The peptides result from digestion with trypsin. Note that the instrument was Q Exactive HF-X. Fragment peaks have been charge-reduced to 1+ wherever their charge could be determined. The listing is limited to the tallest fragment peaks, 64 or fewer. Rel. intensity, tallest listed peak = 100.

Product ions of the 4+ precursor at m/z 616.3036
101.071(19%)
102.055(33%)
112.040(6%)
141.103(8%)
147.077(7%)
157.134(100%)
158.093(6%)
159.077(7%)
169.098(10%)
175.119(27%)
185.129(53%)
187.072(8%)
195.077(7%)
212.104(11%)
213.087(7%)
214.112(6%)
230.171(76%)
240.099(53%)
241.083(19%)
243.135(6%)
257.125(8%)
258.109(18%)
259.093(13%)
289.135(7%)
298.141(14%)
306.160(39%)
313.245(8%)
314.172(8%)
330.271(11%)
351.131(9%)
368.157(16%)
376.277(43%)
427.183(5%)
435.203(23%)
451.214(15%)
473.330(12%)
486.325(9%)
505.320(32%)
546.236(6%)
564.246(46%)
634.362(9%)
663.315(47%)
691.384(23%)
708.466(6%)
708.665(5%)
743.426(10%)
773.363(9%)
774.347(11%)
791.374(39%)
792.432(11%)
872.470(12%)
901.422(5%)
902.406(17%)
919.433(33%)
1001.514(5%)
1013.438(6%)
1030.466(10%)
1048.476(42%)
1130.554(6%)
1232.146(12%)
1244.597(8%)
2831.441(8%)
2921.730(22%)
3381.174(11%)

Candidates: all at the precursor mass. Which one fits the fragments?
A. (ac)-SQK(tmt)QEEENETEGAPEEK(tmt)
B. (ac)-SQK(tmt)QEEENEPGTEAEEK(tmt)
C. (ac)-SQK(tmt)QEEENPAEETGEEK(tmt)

Choice C, (ac)-SQK(tmt)QEEENPAEETGEEK(tmt). Matching the b and y ions to the spectrum gives 9 for A, 9 for B and 11 for C.

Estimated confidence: 0.99
Matched peaks:
m/z 376.28: y1
m/z 505.32: y2
m/z 634.36: y3
m/z 691.38: y4
m/z 792.43: y5
m/z 258.11: b2
m/z 743.43: b4
m/z 872.47: b5
m/z 1001.51: b6
m/z 1130.55: b7
m/z 1244.60: b8
m/z 240.10: b2-H2O
m/z 241.08: b2-NH3
m/z 102.06: a1
m/z 298.14: internal PAE
m/z 427.18: internal PAEE
m/z 101.07: imm Q
m/z 230.17: whole tag